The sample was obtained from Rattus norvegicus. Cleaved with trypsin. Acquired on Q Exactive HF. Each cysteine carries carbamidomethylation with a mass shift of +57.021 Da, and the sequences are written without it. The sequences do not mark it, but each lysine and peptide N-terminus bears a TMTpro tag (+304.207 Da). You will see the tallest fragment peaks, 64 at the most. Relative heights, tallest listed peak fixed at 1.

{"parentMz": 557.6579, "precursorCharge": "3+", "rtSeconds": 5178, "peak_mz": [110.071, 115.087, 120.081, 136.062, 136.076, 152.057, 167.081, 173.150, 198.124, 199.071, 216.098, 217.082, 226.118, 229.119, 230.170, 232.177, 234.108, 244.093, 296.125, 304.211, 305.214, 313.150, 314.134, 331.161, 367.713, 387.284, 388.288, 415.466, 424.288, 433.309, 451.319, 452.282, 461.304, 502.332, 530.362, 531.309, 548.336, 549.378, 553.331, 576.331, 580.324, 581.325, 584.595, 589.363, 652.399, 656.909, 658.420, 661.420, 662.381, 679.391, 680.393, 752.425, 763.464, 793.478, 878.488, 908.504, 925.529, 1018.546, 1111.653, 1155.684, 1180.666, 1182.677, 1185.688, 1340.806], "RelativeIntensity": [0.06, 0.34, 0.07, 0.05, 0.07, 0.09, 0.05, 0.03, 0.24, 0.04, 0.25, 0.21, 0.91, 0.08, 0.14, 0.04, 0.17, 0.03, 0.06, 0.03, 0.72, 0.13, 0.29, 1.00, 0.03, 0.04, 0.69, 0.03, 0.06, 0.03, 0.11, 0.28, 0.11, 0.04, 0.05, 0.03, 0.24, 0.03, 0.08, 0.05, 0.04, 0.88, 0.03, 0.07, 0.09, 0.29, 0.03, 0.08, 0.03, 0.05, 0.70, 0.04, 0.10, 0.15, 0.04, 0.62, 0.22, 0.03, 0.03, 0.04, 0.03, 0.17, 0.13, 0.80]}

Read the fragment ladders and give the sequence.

Precursor neutral mass is 1669.952 Da (m/z 557.6579, charge state 3+).

y ions: C-terminus first, starting mass water plus a proton (19.018):
y2 234.108: +215.090 = perhaps N + T, or Q + S (order unknown)
y3 331.161: +97.053 = P
y4 763.464: +432.303 = K(+304.21)
y5 878.488: +115.024 = D
MH+ exceeds the last y ion by 792.47, corresponding to an unassigned stretch

b ladder, read from the N-terminal end, beginning with a proton (1.007):
b1 452.282: +451.275 = F with the terminal +304.21
b2 581.325: +129.043 = E
b3 680.393: +99.068 = V
b4 793.478: +113.085 = L/I
b5 908.504: +115.026 = D
b6 1340.806: +432.302 = K(+304.21)
Gap between the last b ion and the whole peptide (MH+, less water): 312.14 = an unassigned stretch

Putting the steps together: FEVLDKP[gap 215.090]. This is not a full sequence. L = Leu or Ile.

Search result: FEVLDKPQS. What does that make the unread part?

- QS: calculated 215.091, observed 215.090
Total: 1669.954 Da calculated, 1669.952 Da from the precursor.

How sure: 0.99
Ions assigned:
120.08 imm F
198.12 internal PQ-CO
216.10 y2-H2O
217.08 y2-NH3
226.12 internal PQ
229.12 internal EV
234.11 y2
305.21 tag ion
313.15 y3-H2O
314.13 y3-NH3
331.16 y3
424.29 a1
452.28 b1
530.36 internal KP
548.34 internal DK
553.33 a2
581.33 b2
652.40 a3
658.42 internal KPQ
661.42 internal LDK
662.38 b3-H2O
680.39 b3
763.46 y4
793.48 b4
878.49 y5
908.50 b5
1340.81 b6